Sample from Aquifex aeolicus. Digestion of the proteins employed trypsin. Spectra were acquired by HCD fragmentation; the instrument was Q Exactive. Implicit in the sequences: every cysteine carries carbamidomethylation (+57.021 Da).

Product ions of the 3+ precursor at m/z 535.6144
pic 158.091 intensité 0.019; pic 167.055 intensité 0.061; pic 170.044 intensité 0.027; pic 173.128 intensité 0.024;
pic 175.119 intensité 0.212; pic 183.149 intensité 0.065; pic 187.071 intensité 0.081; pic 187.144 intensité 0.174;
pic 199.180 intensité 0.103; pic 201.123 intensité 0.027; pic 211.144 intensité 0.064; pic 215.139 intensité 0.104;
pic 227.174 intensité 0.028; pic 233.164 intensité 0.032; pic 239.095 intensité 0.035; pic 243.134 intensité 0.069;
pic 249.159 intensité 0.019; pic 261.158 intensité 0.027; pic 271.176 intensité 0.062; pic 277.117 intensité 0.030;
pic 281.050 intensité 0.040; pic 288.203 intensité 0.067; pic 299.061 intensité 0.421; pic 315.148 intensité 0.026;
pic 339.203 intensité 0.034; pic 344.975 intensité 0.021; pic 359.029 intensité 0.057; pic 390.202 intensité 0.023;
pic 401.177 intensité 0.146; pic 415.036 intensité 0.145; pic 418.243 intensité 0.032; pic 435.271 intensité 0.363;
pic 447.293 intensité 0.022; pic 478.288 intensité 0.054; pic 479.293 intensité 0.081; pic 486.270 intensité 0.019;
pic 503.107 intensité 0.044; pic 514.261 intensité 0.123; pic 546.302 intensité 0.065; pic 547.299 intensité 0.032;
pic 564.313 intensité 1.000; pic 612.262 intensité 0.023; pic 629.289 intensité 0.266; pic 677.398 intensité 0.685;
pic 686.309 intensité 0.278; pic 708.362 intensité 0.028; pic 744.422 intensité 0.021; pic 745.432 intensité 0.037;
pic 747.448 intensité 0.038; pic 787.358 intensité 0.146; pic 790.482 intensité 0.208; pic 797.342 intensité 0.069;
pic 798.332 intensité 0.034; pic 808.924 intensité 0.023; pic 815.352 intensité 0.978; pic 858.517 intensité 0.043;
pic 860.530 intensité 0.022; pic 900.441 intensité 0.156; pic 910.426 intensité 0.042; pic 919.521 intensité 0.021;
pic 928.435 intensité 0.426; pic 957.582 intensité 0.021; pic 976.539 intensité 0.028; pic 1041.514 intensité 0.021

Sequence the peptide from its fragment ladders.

A precursor at m/z 535.6144 with charge 3+ means a neutral mass of 1603.821 Da.

y ions, from the C-terminus, starting at water plus a proton (19.018):
y1 175.119: +156.101 = R
y2 288.203: +113.084 = L/I
y3 435.271: +147.068 = F
y4 564.313: +129.042 = E
y5 677.398: +113.085 = L/I
y6 790.482: +113.084 = L/I
y7 919.521: +129.039 = E
y8 976.539: +57.018 = G
Delta mass, final y ion to intact peptide (MH+): 628.29 = residues not identified by this step

b ladder from the N-terminus, baseline proton = 1.007:
b? 401.177: +400.170 = residues not identified by this step
b? 514.261: +113.084 = L/I
b? 629.289: +115.028 = tentatively D
b? 686.309: +57.020 = G
b? 815.352: +129.043 = E
b? 928.435: +113.083 = L/I
b? 1041.514: +113.079 = L/I

From these steps alone: [gap 400.170]L[gap 115.028]GELLEFLR. Each L may be isoleucine.

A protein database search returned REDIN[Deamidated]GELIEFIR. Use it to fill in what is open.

The gap of 400.170 is RED, calculated 400.171.
The gap of 115.028 is N[Deamidated], calculated 115.027.
Peptide mass: 1603.821 Da (calculated).

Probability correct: 99%
Ions assigned: 175.119 = y1, 288.203 = y2, 435.271 = y3, 564.313 = y4, 677.398 = y5, 339.203 = y5^2, 790.482 = y6, 919.521 = y7, 976.539 = y8, 401.177 = b3, 514.261 = b4, 629.289 = b5, 315.148 = b5^2, 686.309 = b6, 815.352 = b7, 928.435 = b8, 1041.514 = b9, 158.091 = y1-17, 271.176 = y2-17, 418.243 = y3-17, 546.302 = y4-18, 612.262 = b5-17, 797.342 = b7-18, 798.332 = b7-17, 910.426 = b8-18, 486.270 = a4, 787.358 = a7, 900.441 = a8, 187.071 = int(GE), 199.180 = int(LI-28), 215.139 = int(EL-28), 227.174 = int(LI), 233.164 = int(FI-28), 243.134 = int(EL), 261.158 = int(FI), 277.117 = int(EF), 390.202 = int(IEF)